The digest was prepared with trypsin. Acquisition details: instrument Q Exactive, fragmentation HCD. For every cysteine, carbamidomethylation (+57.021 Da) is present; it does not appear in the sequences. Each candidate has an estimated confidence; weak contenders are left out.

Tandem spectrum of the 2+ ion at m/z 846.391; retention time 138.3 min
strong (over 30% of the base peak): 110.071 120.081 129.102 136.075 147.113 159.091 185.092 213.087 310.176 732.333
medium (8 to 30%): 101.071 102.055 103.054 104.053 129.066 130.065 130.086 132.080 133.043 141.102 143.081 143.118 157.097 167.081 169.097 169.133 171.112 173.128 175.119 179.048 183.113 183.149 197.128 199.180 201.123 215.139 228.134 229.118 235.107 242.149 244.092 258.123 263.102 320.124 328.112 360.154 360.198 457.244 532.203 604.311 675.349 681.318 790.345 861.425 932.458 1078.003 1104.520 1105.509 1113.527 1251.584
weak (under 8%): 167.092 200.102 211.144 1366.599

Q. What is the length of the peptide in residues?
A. The peptide has 14 residues.

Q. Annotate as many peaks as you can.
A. 147.113 = y1 | 310.176 = y2 | 457.244 = y3 | 604.311 = y4 | 675.349 = y5 | 861.425 = y6 | 932.458 = y7 | 1104.520 = y9 | 1251.584 = y10 | 1366.599 = y11 | 732.333 = y12 2+ | 229.118 = b2 | 129.102 = y1-H2O | 130.086 = y1-NH3 | 201.123 = a2 | 185.092 = int DP-CO | 213.087 = int DP | 235.107 = int DF-CO | 244.092 = int GDA | 258.123 = int AW | 263.102 = int DF | 320.124 = int DFG | 328.112 = int DPD | 360.154 = int PDF | 532.203 = int PDFGD | 120.081 = immonium F | 136.075 = immonium Y | 159.091 = immonium W

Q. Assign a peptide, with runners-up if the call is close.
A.
1) IDPDFGDAWAFFYK: confident

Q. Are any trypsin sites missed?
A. No.

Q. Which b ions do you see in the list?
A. b2.

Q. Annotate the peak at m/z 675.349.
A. The peak at m/z 675.349 is the ion y5, which here means the last 5 residues (AFFYK), charge 1+.